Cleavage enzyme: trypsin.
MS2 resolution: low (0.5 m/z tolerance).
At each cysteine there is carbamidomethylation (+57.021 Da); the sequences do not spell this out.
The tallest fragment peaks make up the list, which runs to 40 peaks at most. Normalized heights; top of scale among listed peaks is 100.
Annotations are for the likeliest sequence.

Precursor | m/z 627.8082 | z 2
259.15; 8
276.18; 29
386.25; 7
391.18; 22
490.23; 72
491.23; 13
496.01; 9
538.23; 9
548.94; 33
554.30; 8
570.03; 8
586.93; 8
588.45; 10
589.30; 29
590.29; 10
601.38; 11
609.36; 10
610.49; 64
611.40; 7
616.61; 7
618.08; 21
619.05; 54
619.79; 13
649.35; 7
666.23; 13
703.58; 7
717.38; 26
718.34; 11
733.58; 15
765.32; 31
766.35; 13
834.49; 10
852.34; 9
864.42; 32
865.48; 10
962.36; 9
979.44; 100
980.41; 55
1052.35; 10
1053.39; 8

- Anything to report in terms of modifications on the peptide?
  No modifications to list.

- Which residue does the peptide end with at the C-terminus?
  Lysine [K].

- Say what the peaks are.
  490.23: y4, 589.30: y5, 717.38: y6, 864.42: y7, 979.44: y8, 554.30: y9^2, 276.18: b2, 391.18: b3, 538.23: b4, 666.23: b5, 765.32: b6, 852.34: b7, 386.25: y3-NH3, 259.15: b2-NH3, 649.35: b5-NH3, 962.36: b8-H2O, 619.05: precursor-H2O^2, 491.23: y4 iso1, 590.29: y5 iso1, 718.34: y6 iso1, 766.35: b6 iso1, 865.48: y7 iso1

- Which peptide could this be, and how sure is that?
  #1 FQDFQVSQQK	secure